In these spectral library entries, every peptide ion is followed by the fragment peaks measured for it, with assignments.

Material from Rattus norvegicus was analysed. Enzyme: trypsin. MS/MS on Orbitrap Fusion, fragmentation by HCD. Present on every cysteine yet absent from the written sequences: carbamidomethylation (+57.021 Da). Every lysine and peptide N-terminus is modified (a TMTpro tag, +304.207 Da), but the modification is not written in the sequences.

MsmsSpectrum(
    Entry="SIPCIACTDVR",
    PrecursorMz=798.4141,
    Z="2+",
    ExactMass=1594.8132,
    peak_mz=np.array([142.097,158.092,173.502,175.119,230.170,233.180,248.194,257.161,258.090,262.086,274.187,288.203,305.214,348.256,362.235,364.251,371.174,374.235,377.112,389.214,392.246,419.257,429.734,433.273,442.211,451.319,459.325,467.274,473.236,477.335,487.319,505.330,561.331,568.321,633.388,650.291,671.404,685.888,694.339,721.326,734.419,753.411,762.412,780.410,789.408,818.315,834.413,875.496,946.533,992.471,1074.469,1091.495,1168.519,1204.579,1291.609,1322.635,1366.652,1417.657,1420.677,1422.676,1434.683,1435.680,1438.691,1440.698]),
    rel_int=np.array([0.03,0.03,0.08,0.23,0.12,0.03,0.03,0.05,0.09,0.02,1.00,0.02,0.09,0.17,0.02,0.05,0.08,0.04,0.02,0.03,0.47,0.02,0.04,0.03,0.07,0.08,0.02,0.02,0.02,0.09,0.09,0.28,0.03,0.03,0.02,0.04,0.02,0.02,0.02,0.02,0.02,0.02,0.08,0.06,0.04,0.06,0.03,0.03,0.05,0.02,0.03,0.26,0.02,0.06,0.03,0.07,0.04,0.02,0.02,0.05,0.07,0.19,0.20,0.31]),
    label=["","y1-NH3+","","y1+","","","","y2-NH3+","int. PC","int. CT","y2+","","cleaved tag","","","a1+","int. IPC","","int. CTD","y3+","b1+","","","","int. PCIA","","","","y4-NH3+","a2+","b2-H2O+","b2+","","","","y5+","","","","y6+","a4+","","b4+","","prec-H2O++","","y7+","b5+","b6+","","y9-NH3+","y9+","","y10+","","b9+","","","","","","","",""]
)
Assignment confidence: 99%

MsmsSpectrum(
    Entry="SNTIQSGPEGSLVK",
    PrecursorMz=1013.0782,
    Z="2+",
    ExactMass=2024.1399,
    peak_mz=np.array([173.150,173.501,175.119,230.170,232.177,233.180,248.193,284.124,305.214,364.251,371.156,376.251,388.288,392.246,450.317,451.319,478.294,488.278,506.289,550.388,563.310,579.341,583.307,589.326,607.336,663.471,676.394,692.425,702.410,720.420,737.447,750.503,807.525,820.485,831.451,848.479,891.523,907.515,917.501,933.537,935.511,945.989,974.522,992.531,1004.069,1004.567,1033.620,1090.641,1159.662,1177.672,1218.628,1275.649,1287.721,1288.706,1305.732,1362.680,1418.816,1457.747,1475.764,1574.830,1864.013,1865.010,1868.017,1870.028]),
    rel_int=np.array([0.03,0.09,0.05,0.34,0.07,0.11,0.03,0.08,0.23,0.04,0.03,0.04,0.08,0.23,0.04,1.00,0.05,0.03,0.21,0.36,0.09,0.17,0.04,0.10,0.57,0.13,0.05,0.19,0.07,0.45,0.04,0.11,0.22,0.03,0.03,0.43,0.03,0.04,0.05,0.06,0.23,0.04,0.05,0.18,0.08,0.12,0.20,0.28,0.03,0.19,0.07,0.06,0.04,0.09,0.11,0.08,0.05,0.03,0.07,0.06,0.03,0.07,0.07,0.09]),
    label=["","","","","","","","int. GPE","cleaved tag","a1+","int. SGPE","","","b1+","","y1+","a2+","b2-H2O+","b2+","y2+","","a3+","int. PEGSLV","b3-H2O+","b3+","y3+","","a4+","b4-H2O+","b4+","","y4+","y5+","a5+","b5-NH3+","b5+","","a6+","b6-H2O+","","b6+","","b7-H2O+","b7+","prec-H2O++","prec-NH3++","y7+","y8+","y9-H2O+","y9+","b9+","b10+","y10-H2O+","y10-NH3+","y10+","b11+","y11+","b12-H2O+","b12+","b13+","","","",""]
)
Assignment confidence: 99%

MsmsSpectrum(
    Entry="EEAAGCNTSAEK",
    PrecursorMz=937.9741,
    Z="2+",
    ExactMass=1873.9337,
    peak_mz=np.array([173.502,178.166,227.037,230.170,232.177,233.180,305.214,388.288,406.262,434.257,451.320,535.305,562.294,563.300,573.207,580.363,606.342,634.337,651.400,654.830,655.332,677.379,705.374,705.426,727.926,738.432,747.449,762.395,839.478,842.470,858.536,894.430,922.425,928.968,929.465,953.522,1036.469,1109.523,1113.551,1119.506,1137.516,1170.573,1206.539,1224.550,1241.611,1244.303,1277.575,1295.589,1312.650,1396.634,1424.629,1441.690,1442.634,1570.734,1645.778,1696.787,1699.797,1701.803,1703.803,1713.803,1714.806,1717.815,1718.818,1719.823]),
    rel_int=np.array([0.27,0.06,0.18,0.71,0.08,0.28,0.43,0.16,0.15,0.84,1.00,0.17,0.06,0.84,0.04,0.48,0.19,0.97,0.46,0.59,0.64,0.15,0.68,0.07,0.07,0.42,0.06,0.36,0.21,0.06,0.06,0.14,0.19,0.13,0.18,0.22,0.32,0.08,0.11,0.07,0.19,0.35,0.09,0.10,0.21,0.05,0.06,0.13,0.15,0.05,0.24,0.16,0.06,0.09,0.09,0.09,0.06,0.07,0.08,0.18,0.32,0.19,0.32,0.36]),
    label=["","","","","","","cleaved tag","","a1+","b1+","y1+","a2+","","b2+","","y2+","a3+","b3+","y3+","","","a4+","b4+","","","y4+","","b5+","y5+","","","a6+","b6+","prec-H2O++","prec-NH3++","y6+","b7+","a8+","y7+","b8-H2O+","b8+","y8+","b9-H2O+","b9+","y9+","","b10-H2O+","b10+","y10+","a11+","b11+","y11+","","","","","","","","","","","",""]
)
Assignment confidence: 99%

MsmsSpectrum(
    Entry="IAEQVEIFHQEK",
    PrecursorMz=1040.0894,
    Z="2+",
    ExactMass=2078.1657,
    peak_mz=np.array([173.497,173.502,175.119,179.170,230.170,232.177,233.180,248.194,305.215,375.208,388.288,390.304,395.167,418.299,420.241,432.714,433.273,434.257,436.744,442.274,451.320,482.248,489.336,547.340,548.285,557.258,562.353,580.363,590.384,618.379,650.351,690.413,691.395,694.410,708.422,746.437,810.443,845.480,845.512,886.464,886.799,887.132,946.553,974.548,987.867,992.549,993.552,1031.586,1087.633,1088.635,1105.637,1234.693,1235.694,1250.629,1252.636,1500.824,1629.865,1662.875,1903.012,1919.037,1920.042,1922.048,1924.059,1925.060]),
    rel_int=np.array([0.36,0.57,0.17,0.06,0.49,0.09,0.17,0.08,0.74,0.07,0.20,0.40,0.06,1.00,0.06,0.06,0.08,0.14,0.11,0.06,0.62,0.15,0.35,0.06,0.06,0.06,0.06,0.36,0.09,0.40,0.11,0.06,0.19,0.11,0.44,0.55,0.06,0.35,0.13,0.15,0.19,0.07,0.09,0.56,0.14,0.22,0.25,0.07,0.25,0.31,0.12,0.22,0.26,0.07,0.06,0.08,0.12,0.06,0.06,0.07,0.15,0.13,0.14,0.19]),
    label=["","","","","","","","","cleaved tag","","","a1+","int. HQE","b1+","","","","","","","y1+","","b2+","","","","y2-H2O+","y2+","a3+","b3+","","y3-H2O+","y3-NH3+","","y3+","b4+","","y4+","b5+","","","","a6+","b6+","","y5+","y5+ iso1","prec-NH3++","b7+","b7+ iso1","y6+","b8+","b8+ iso1","","","","","","","","","","",""]
)
Assignment confidence: 99%

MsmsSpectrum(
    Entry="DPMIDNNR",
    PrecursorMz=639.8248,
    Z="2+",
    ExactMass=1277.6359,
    peak_mz=np.array([158.092,173.499,175.119,201.105,229.093,229.100,230.170,232.177,233.180,238.082,255.109,272.135,289.162,305.214,323.225,342.184,348.256,352.125,369.151,376.251,386.178,403.204,420.241,434.256,438.251,447.288,457.211,467.151,484.178,489.240,501.204,517.293,518.231,548.335,571.254,602.325,620.339,631.315,648.333,668.270,677.378,685.297,761.417,790.461,799.374,841.396,842.381,859.407,861.498,876.444,903.450,1101.534,1106.500,1107.553,1117.502,1117.559,1118.502,1118.559,1120.512,1121.512,1121.570,1122.516,1123.521,1123.578]),
    rel_int=np.array([0.04,0.04,0.21,0.03,0.02,0.05,0.07,0.02,0.02,0.01,0.02,0.09,0.14,0.06,0.02,0.03,0.04,0.02,0.02,0.03,0.07,0.45,0.40,0.02,0.01,0.01,0.05,0.01,0.01,0.01,0.02,0.03,0.04,0.02,0.02,0.04,0.03,0.02,0.11,0.01,0.07,0.01,0.02,0.03,0.02,0.03,0.09,1.00,0.02,0.04,0.02,0.01,0.01,0.01,0.03,0.04,0.07,0.10,0.03,0.05,0.07,0.05,0.08,0.09]),
    label=["y1-NH3+","","y1+","int. PM-CO","int. NN","int. PM","","","","","","y2-NH3+","y2+","cleaved tag","","int. PMI","","","","","y3-NH3+","y3+","b1+","","","","int. PMID","","","","y4-NH3+","b2+","y4+","","int. PMIDN","","a3+","y5+","b3+","","","int. PMIDNN","b4+","","","y7-H2O+","y7-NH3+","y7+","","b5+","","","","","","","","","","","","","",""]
)
Assignment confidence: 99%

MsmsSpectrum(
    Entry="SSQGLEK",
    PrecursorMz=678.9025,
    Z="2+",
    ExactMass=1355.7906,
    peak_mz=np.array([136.076,173.499,174.153,175.119,179.170,230.170,232.177,233.180,248.194,305.214,322.241,364.252,388.288,391.262,392.247,419.257,451.320,476.279,479.278,535.315,545.300,552.367,563.311,567.810,579.342,580.363,599.367,607.337,620.318,648.399,658.385,663.400,664.358,669.897,676.394,681.410,749.448,750.467,777.442,784.429,794.494,805.437,878.487,881.525,906.484,924.495,938.547,965.557,972.515,1042.608,1052.590,1109.620,1124.623,1127.634,1177.648,1178.643,1181.655,1182.651,1183.657,1195.581,1195.660,1199.671,1200.674,1201.678]),
    rel_int=np.array([0.04,0.13,0.04,0.06,0.06,0.64,0.12,0.26,0.05,0.42,0.06,0.04,0.16,0.07,0.13,0.31,0.58,0.13,0.08,0.09,0.03,0.42,0.30,0.04,0.04,0.14,0.36,0.09,0.07,0.12,0.06,0.05,0.13,0.09,0.25,0.26,0.10,0.14,0.18,0.04,0.12,0.40,0.03,0.07,0.31,0.09,0.13,0.08,0.05,0.05,0.17,0.03,0.08,0.20,0.06,0.11,0.08,0.12,0.15,0.03,0.68,0.57,0.67,1.00]),
    label=["","","","","","","","","","cleaved tag","","a1+","","","b1+","","y1+","","b2+","","","","","","a3+","y2+","","b3+","","","","","b4+","prec-H2O++","","","a5+","y4+","b5+","","","","a6+","","b6+","","","y6+","","","","","","","","","","","","","","","",""]
)
Assignment confidence: 99%